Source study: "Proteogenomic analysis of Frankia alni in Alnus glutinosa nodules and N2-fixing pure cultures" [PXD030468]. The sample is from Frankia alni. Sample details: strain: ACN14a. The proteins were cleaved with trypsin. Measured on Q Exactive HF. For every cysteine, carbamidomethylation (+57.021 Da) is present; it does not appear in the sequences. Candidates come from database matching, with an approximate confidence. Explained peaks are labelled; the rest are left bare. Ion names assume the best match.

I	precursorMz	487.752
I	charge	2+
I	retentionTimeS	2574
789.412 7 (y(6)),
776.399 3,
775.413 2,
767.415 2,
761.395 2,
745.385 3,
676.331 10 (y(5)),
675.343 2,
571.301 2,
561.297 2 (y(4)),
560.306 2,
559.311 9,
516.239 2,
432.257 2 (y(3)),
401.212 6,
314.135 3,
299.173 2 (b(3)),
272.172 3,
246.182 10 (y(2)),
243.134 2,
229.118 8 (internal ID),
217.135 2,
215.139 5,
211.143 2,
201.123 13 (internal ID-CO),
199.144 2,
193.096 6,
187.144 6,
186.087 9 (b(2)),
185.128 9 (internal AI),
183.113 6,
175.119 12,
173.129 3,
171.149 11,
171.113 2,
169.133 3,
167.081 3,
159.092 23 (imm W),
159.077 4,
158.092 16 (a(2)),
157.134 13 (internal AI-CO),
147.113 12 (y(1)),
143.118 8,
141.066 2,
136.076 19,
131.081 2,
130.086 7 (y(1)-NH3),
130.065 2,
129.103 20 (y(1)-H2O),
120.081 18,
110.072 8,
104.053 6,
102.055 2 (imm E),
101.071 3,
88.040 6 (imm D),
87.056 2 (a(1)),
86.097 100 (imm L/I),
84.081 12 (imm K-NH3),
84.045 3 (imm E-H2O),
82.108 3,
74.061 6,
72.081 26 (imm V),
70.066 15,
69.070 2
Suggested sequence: NAIDEWVK
Probability correct: 99%
Alternatives: none in contention
Modified residues: none
Molecular formula: C44H67N11O14
Calculated mass: 973.4869 Da
Share of listed intensity explained: 61%
Bond coverage: 6 of 7
Protein: Phosphate-binding protein (pstS, Q0RBM6)
Protein's organism: Frankia alni
Residues whose order the peaks leave open: N1-A2